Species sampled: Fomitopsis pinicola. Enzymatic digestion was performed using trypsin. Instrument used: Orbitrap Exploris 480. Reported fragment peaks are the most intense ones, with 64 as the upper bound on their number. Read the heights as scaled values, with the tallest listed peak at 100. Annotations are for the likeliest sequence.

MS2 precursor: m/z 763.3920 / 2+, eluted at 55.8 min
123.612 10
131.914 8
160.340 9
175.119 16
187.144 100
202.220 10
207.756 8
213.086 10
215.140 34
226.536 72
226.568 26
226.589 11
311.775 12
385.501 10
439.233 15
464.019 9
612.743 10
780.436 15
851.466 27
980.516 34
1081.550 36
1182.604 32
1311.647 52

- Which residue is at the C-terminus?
  Arginine, R.

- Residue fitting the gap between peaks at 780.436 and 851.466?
  The gap is 71.030, which matches alanine (A), residue mass 71.037.

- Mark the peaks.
  175.119	y_1 +R
439.233	y_3 +YT
780.436	y_6 +Q(deam)LV
851.466	y_7 +A
980.516	y_8 +E
1081.550	y_9 +T
1182.604	y_10 +T
1311.647	y_11 +E
215.140	b_2 +TI
187.144	a_2

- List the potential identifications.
  TIETTEAQ(deam)LVYTR
Match confidence: 95%